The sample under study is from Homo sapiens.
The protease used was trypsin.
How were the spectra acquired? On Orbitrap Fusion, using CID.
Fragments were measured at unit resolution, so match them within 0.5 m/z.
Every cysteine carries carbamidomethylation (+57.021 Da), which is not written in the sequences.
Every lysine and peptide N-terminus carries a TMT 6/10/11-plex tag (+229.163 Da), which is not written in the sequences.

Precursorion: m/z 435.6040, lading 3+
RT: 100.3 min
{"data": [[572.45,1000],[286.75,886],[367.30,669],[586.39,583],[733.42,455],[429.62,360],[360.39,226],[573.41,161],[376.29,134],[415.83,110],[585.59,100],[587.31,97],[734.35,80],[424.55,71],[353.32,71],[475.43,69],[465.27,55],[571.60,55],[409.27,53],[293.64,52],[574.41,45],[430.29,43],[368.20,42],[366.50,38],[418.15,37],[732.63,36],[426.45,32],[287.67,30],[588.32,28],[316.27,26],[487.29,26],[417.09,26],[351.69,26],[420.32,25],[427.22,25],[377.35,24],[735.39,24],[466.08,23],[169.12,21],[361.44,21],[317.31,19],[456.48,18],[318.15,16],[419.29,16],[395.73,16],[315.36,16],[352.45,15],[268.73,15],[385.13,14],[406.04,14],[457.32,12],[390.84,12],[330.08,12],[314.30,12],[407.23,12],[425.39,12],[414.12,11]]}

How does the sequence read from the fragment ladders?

The precursor ion (m/z 435.6040, charge 3+) has a neutral mass of 1303.790 Da.

y series, read from the C-terminus, starting from water plus a proton (19.018):
y1 376.29: +357.27 = K(+229.16)
y2 475.43: +99.14 = V
y3 572.45: +97.02 = P
MH+ minus the last y ion: 732.35 = a gap (residues unknown)

b ions read from the N-terminal end; the starting point is a proton (1.007):
b2 487.29: +486.28 = a gap that could be A + W, or C(+57.02) + P, or E + Q, or R + T, after taking off the terminal +229.16
b3 586.39: +99.10 = V
b4 733.42: +147.03 = F
Mass difference, last b ion to MH+ minus H2O: 553.37 = a gap (residues unknown)

Putting the steps together: [gap 486.28]VFPVK. This is not a full sequence.

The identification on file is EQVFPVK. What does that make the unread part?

(tmt)-EQ weighs 486.264, for the gap of 486.28.
Peptide mass: 1303.791 Da (calculated).

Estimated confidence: confident, 99%
Ion assignments:
* 286.75 = y3++
* 360.39 = y4++
* 367.30 = b4++
* 376.29 = y1
* 377.35 = y1 iso1
* 415.83 = b5++
* 429.62 = precursor-H2O+++
* 475.43 = y2
* 487.29 = b2
* 572.45 = y3
* 573.41 = y3 iso1
* 586.39 = b3
* 587.31 = b3 iso1
* 733.42 = b4
* 734.35 = b4 iso1